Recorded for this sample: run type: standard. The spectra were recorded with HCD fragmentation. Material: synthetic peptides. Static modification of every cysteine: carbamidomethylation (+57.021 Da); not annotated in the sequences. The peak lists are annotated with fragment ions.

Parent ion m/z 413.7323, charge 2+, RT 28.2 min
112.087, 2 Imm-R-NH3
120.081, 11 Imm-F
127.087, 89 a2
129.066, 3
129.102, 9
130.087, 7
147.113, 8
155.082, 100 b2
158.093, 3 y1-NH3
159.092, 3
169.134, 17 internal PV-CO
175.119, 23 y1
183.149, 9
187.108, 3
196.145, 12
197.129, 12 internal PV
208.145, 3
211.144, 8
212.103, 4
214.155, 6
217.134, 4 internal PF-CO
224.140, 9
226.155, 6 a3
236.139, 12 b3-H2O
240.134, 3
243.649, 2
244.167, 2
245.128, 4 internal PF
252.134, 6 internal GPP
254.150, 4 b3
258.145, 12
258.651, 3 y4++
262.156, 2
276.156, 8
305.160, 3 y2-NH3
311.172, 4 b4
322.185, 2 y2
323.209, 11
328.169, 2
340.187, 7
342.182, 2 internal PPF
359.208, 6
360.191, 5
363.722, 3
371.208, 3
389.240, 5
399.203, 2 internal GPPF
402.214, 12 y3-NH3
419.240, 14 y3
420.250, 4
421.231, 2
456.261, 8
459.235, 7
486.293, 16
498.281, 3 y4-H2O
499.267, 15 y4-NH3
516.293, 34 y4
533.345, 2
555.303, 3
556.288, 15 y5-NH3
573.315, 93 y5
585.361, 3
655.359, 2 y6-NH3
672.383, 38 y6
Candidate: GPVGPPFR (confidence 99%)
Formula: C39H59N11O9
Error: +0.4 ppm
Share of listed intensity explained: 73%
Cleavages seen: 6 of 7